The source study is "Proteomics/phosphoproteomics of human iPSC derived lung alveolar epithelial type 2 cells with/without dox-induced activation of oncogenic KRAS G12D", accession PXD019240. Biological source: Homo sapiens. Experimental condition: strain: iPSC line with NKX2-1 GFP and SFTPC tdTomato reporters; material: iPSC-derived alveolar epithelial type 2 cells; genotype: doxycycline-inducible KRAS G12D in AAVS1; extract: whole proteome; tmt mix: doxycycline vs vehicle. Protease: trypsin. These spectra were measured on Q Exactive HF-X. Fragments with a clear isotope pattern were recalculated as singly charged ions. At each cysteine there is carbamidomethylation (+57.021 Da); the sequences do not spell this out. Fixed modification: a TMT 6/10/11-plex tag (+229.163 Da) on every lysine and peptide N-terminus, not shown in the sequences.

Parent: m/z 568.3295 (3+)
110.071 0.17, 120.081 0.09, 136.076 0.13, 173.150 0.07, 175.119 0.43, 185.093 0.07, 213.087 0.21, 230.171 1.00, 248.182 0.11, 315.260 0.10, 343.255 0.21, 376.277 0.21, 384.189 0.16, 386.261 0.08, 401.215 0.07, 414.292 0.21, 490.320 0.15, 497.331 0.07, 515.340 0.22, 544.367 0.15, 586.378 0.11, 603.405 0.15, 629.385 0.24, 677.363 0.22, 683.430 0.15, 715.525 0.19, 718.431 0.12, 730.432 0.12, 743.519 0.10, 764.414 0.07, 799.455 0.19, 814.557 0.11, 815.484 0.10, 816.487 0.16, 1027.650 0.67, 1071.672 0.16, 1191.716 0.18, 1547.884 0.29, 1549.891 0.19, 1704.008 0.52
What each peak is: 490.320 y2, 603.405 y3, 718.431 y4, 815.484 y5, 343.255 b1, 414.292 b2, 515.340 b3, 629.385 b4, 730.432 b5, 586.378 y3-NH3, 497.331 b3-H2O, 799.455 b6-H2O, 315.260 a1, 683.430 int PDLK, 230.171 tag ion
Peptide: LATNTSAPDLKN
Assignment confidence: high
Other candidates: nothing close
Elemental formula: C68[13C]8H129N17[15N]2O24
Explained intensity: 40%
Backbone bonds with an ion: 9 of 11
Protein: Microtubule-associated protein 4 (MAP4, P27816)
Position in protein: 923-934
Peptide ends: one end was not made by the enzyme